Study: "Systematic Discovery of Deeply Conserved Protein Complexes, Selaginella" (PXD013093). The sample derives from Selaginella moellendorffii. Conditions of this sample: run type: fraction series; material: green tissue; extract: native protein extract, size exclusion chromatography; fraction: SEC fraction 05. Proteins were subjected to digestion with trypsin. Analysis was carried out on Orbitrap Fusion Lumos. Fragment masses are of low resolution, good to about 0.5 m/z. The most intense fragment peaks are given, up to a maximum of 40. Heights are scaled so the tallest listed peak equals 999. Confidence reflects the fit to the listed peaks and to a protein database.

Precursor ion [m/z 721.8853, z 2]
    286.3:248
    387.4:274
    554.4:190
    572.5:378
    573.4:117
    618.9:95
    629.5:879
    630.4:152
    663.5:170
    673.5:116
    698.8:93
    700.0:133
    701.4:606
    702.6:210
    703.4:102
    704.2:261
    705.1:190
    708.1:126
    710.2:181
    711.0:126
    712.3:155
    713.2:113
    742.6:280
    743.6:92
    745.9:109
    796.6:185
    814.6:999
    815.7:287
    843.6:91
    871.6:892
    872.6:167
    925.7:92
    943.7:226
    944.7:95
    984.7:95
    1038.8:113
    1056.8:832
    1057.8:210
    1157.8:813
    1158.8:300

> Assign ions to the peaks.
286.3 y3, 387.4 y4, 554.4 b5-H2O, 572.5 b5, 573.4 b5 13C, 629.5 y6, 630.4 y6 13C, 673.5 a6, 701.4 b6, 742.6 y7, 743.6 y7 13C, 796.6 b7-H2O, 814.6 b7, 815.7 b7 13C, 871.6 y8, 872.6 y8 13C, 925.7 b8-H2O, 943.7 b8, 944.7 b8 13C, 984.7 y9, 1038.8 b9-H2O, 1056.8 b9, 1057.8 b9 13C, 1157.8 b10, 1158.8 b10 13C

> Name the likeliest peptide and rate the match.
SLEEIELELTPAV - secure

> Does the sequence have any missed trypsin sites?
Count: 0.

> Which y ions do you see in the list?
y3, y4, y6, y7, y8 and y9.

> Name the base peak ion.
Ion: b7. m/z: 814.6. Corresponds to the first 7 residues (SLEEIEL), charge 1+.